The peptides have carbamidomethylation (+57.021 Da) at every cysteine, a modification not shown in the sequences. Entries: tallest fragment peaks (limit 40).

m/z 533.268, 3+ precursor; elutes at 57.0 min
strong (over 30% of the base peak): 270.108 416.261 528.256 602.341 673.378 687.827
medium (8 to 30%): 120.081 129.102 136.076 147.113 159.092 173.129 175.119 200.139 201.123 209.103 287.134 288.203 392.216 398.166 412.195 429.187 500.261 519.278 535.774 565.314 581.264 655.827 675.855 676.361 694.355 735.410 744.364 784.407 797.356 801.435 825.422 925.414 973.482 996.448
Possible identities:
* AHGYVPGDQAWQLR	0.99
Mods: none
Monoisotopic mass: 1596.7797 Da
Share of listed intensity explained: 66%
Backbone bonds with an ion: 10 of 13
Protein: Zinc finger protein 142 (ZNF142, P52746)
Protein positions: 595-608
Taxon: Homo sapiens
Order not fixed by the main ion series: A1-H2, G3-Y4, G7-D8
Identified fragments:
175.119 y1
288.203 y2
416.261 y3
602.341 y4
673.378 y5
801.435 y6
973.482 y8
535.774 y9(2+)
209.103 b2
429.187 b4
528.256 b5
797.356 b8
925.414 b9
996.448 b10
784.407 y6-17
500.261 a5
270.108 int PGD
398.166 int PGDQ
136.076 immonium Y
159.092 immonium W

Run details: Derived from Homo sapiens. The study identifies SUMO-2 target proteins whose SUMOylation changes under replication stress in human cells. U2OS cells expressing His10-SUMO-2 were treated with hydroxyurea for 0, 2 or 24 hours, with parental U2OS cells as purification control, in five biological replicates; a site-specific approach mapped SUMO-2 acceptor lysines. Sample details: strain: U2OS; treatment: untreated; time: 0 h; extract: His10-SUMO-2 conjugate purification (denaturing). Protein cleavage by trypsin. Fragment ions were generated by HCD.